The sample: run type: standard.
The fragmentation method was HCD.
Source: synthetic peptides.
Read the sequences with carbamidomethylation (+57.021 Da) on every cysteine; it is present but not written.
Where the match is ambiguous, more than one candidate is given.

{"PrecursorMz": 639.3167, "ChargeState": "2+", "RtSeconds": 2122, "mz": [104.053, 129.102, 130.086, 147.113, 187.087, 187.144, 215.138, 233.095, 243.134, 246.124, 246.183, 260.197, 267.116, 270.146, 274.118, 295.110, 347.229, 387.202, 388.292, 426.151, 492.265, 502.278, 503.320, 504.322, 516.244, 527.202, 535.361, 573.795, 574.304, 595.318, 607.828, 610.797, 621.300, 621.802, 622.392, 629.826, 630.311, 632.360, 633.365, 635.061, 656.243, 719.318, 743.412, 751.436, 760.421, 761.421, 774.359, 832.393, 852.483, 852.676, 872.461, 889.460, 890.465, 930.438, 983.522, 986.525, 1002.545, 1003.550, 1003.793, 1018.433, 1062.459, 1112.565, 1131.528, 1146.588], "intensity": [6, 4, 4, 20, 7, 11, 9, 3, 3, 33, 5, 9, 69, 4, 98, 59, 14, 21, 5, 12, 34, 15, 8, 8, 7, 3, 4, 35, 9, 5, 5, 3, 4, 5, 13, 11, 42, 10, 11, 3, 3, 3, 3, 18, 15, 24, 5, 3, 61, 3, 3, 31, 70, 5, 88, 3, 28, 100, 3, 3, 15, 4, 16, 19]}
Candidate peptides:
  MYMTESFKIK - confident
Monoisotopic mass: 1276.6196 Da; Precursor mass error: -0.6 ppm; Explained intensity: 46%; Bonds covered: 9 of 9; Order not shown by the fragments: none
What each peak is:
mz,ion
104.053,imm(M)
129.102,y1-H2O
130.086,y1-NH3
147.113,y1
233.095,MT internal
260.197,y2
267.116,a2
295.110,b2
388.292,y3
426.151,b3
492.265,y8^2
527.202,b4
535.361,y4
573.795,y9^2
622.392,y5
630.311,prec-H2O^2
656.243,b5
751.436,y6
852.483,y7
983.522,y8
1018.433,b8
1131.528,b9
1146.588,y9
Probable co-eluting peptide: SWIEQEGVTVK/2 at m/z 638.33, with y2 246.183, b2 274.118, y3 347.229, b3 387.202, y5 503.320, b4 516.244, y6 632.360, y7 760.421, y8 889.460, y9 1002.545